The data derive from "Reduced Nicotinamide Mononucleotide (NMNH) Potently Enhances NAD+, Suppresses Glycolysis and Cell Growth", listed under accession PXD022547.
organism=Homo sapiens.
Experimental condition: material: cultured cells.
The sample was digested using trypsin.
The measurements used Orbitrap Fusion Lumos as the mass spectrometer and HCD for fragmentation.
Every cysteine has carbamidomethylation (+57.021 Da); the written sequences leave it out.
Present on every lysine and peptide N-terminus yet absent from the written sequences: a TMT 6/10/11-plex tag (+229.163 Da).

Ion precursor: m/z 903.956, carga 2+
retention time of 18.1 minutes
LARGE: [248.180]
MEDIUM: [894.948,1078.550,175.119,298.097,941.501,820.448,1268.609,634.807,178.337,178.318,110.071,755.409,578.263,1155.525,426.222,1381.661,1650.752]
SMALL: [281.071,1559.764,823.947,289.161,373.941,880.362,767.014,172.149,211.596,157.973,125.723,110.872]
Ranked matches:
#1 CHTTHSMALIHNR, 0.99
Molecular formula: C72[13C]4H124N25[15N]O21S2 | Theoretical neutral mass: 1805.8980 Da | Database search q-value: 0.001 | Organism: Homo sapiens
Peak annotations:
110.071  imm H
175.119  y1
289.161  y2
426.222  y3
578.263  b8++
634.807  b9++
894.948  parent-H2O++
941.501  y8
1078.550  y9
1155.525  b8
1268.609  b9